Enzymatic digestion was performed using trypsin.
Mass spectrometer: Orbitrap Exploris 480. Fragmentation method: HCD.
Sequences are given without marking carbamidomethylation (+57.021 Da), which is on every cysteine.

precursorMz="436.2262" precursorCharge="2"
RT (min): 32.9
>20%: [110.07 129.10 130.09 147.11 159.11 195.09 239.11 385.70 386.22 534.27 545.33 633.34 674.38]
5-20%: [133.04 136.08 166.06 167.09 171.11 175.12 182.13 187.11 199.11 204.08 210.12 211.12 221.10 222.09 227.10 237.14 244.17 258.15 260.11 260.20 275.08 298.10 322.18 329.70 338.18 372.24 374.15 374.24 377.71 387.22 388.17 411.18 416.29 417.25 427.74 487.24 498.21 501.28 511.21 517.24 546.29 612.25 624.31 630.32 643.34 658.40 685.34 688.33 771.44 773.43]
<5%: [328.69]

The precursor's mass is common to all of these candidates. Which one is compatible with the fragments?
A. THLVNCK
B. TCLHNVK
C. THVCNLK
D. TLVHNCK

Answer: C

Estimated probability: 99%
Marked peaks: 110.07 -> imm H; 129.10 -> y1-H2O; 130.09 -> y1-NH3; 133.04 -> imm C(cam); 147.11 -> y1; 211.12 -> a2; 221.10 -> b2-H2O; 239.11 -> b2; 260.20 -> y2; 338.18 -> b3; 374.15 -> int(VCN); 374.24 -> y3; 385.70 -> y6++; 388.17 -> int(CNL); 498.21 -> b4; 517.24 -> y4-NH3; 534.27 -> y4; 612.25 -> b5; 633.34 -> y5